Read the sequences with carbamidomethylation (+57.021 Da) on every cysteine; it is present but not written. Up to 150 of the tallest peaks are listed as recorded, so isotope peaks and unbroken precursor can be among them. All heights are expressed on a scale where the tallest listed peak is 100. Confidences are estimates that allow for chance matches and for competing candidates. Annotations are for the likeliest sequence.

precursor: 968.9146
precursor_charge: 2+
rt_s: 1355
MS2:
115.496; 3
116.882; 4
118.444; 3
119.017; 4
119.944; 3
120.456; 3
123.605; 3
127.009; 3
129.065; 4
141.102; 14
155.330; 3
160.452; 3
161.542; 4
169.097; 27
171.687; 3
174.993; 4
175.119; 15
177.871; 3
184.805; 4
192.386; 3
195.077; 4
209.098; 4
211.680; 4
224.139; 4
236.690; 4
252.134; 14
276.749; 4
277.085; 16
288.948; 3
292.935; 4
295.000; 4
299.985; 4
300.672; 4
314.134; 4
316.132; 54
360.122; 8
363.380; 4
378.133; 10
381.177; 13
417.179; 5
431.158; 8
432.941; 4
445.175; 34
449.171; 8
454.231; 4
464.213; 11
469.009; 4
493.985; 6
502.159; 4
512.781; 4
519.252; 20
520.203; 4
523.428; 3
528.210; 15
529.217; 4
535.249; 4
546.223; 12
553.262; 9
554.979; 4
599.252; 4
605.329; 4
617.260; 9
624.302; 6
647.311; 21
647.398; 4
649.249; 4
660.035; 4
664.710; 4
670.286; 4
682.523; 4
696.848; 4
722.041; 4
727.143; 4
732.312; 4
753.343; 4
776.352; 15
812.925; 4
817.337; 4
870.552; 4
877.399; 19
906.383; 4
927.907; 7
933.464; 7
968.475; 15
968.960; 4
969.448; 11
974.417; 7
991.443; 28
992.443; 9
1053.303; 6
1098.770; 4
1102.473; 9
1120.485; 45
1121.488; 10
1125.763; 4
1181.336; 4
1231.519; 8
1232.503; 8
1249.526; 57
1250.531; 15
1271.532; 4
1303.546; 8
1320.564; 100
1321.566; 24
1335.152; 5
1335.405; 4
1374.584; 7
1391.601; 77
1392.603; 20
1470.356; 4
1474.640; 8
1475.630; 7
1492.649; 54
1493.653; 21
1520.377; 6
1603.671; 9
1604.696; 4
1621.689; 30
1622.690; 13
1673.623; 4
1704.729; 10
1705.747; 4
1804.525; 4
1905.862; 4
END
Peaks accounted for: 175.119 is y1; 519.252 is y4; 647.311 is y5; 776.352 is y6; 877.399 is y7; 991.443 is y8; 1120.485 is y9; 1249.526 is y10; 1320.564 is y11; 1391.601 is y12; 1492.649 is y13; 1621.689 is y14; 169.097 is b2; 316.132 is b3; 445.175 is b4; 546.223 is b5; 617.260 is b6; 817.337 is b8; 974.417 is y8-NH3; 1102.473 is y9-H2O; 1231.519 is y10-H2O; 1232.503 is y10-NH3; 1303.546 is y11-NH3; 1374.584 is y12-NH3; 1474.640 is y13-H2O; 1603.671 is y14-H2O; 1704.729 is y15-CH4SO; 252.134 is b3-CH4SO; 381.177 is b4-CH4SO; 528.210 is b5-H2O; 553.262 is b6-CH4SO; 599.252 is b6-H2O; 624.302 is b7-CH4SO; 670.286 is b7-H2O; 753.343 is b8-CH4SO; 141.102 is a2; 417.179 is a4; 277.085 is int(M[Oxidation]E); 360.122 is int(M[Oxidation]ET-H2O); 378.133 is int(M[Oxidation]ET); 449.171 is int(AM[Oxidation]ET); 529.217 is b5-H2O M+1; 992.443 is y8 M+1; 1121.488 is y9 M+1; 1250.531 is y10 M+1; 1321.566 is y11 M+1; 1392.603 is y12 M+1; 1493.653 is y13 M+1; 1622.690 is y14 M+1
Rank 1: PAM[Oxidation]ETAAEENTEQSQER, firm
PTMs: oxidation on M3
Formula: C75H121N23O35S
Monoisotopic mass: 1935.8116 Da
Precursor error: +1.6 ppm
Bond coverage: 13 of 16
Source protein: Neuronal membrane glycoprotein M6-b (GPM6B, Q13491)

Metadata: The specimen is from Homo sapiens. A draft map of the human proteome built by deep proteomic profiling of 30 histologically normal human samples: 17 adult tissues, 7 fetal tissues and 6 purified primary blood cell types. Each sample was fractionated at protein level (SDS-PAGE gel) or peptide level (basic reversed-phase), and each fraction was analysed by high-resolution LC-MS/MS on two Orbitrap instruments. Proteins were digested with trypsin. The method of fragmentation was HCD.